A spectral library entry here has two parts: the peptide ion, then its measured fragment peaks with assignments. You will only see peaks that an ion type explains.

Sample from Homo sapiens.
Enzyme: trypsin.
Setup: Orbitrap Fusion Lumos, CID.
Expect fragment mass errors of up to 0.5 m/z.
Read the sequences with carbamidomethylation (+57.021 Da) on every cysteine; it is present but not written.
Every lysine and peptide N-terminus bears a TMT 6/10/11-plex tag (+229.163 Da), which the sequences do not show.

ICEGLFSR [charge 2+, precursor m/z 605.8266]
245.15 90 [y2-NH3]
315.30 183 [a1]
343.26 286 [b1]
392.21 146 [y3-NH3]
475.31 73 [a2]
503.33 269 [b2]
579.41 936 [y5]
596.98 1000 [precursor-H2O 2+]
632.40 603 [b3]
689.41 280 [b4]
708.45 214 [y6]
774.54 130 [a5]
802.50 901 [b5]
868.48 801 [y7]
949.59 635 [b6]
1036.64 417 [b7]
Est. probability: 99%

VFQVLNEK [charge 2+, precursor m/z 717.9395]
301.32 167 [a1]
329.25 332 [b1]
376.28 349 [y1]
448.36 48 [a2]
476.31 225 [b2]
487.36 51 [y2-H2O]
505.30 157 [y2]
576.43 70 [a3]
604.41 508 [b3]
619.41 433 [y3]
675.52 103 [a4]
685.55 84 [b4-H2O]
703.46 432 [b4]
708.88 117 [precursor-H2O 2+]
732.52 469 [y4]
788.64 37 [a5]
816.61 340 [b5]
831.60 437 [y5]
832.58 37 [y5 isotope]
930.59 171 [b6]
931.71 31 [b6 isotope]
941.55 34 [y6-H2O]
942.57 97 [y6-NH3]
959.63 254 [y6]
960.67 27 [y6 isotope]
1059.70 343 [b7]
1060.74 32 [b7 isotope]
1089.69 40 [y7-NH3]
1106.70 1000 [y7]
1107.68 63 [y7 isotope]
Est. probability: 99%

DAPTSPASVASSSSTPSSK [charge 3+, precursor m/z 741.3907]
376.33 47 [y1]
463.39 28 [y2]
519.41 124 [b9-H2O 2+]
528.36 44 [b9 2+]
550.39 25 [y3]
563.91 261 [b10 2+]
598.40 50 [b11-H2O 2+]
607.39 197 [b11 2+]
614.45 24 [b4]
641.95 277 [b12-H2O 2+]
647.52 1000 [y4]
648.48 35 [y4 isotope]
650.86 43 [b12 2+]
685.48 486 [b13-H2O 2+]
694.46 102 [b13 2+]
701.41 55 [b5]
728.87 87 [b14-H2O 2+]
748.53 154 [y5]
779.52 857 [b15-H2O 2+]
788.49 71 [b15 2+]
835.58 136 [y6]
869.53 19 [b7]
915.02 33 [b18-H2O 2+]
922.63 73 [y7]
956.57 18 [b8]
1009.63 25 [y8]
1055.63 70 [b9]
1096.65 32 [y9]
1126.64 48 [b10]
1575.88 31 [b15]
Est. probability: 99%

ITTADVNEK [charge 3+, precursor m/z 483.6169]
310.21 368 [y3 2+]
359.73 103 [y4 2+]
366.22 133 [b5 2+]
376.32 723 [y1]
377.21 35 [y1 isotope]
415.75 1000 [b6 2+]
416.39 100 [a2]
477.78 283 [precursor-H2O 3+]
505.44 384 [y2]
506.33 31 [y2 isotope]
537.38 630 [b8 2+]
601.39 40 [y3-H2O]
602.43 580 [y3-NH3]
603.45 32 [y3-NH3 isotope]
616.45 191 [b4]
619.42 440 [y3]
620.36 47 [y3 isotope]
731.48 858 [b5]
732.43 90 [b5 isotope]
830.60 440 [b6]
831.58 54 [b6 isotope]
Est. probability: 99%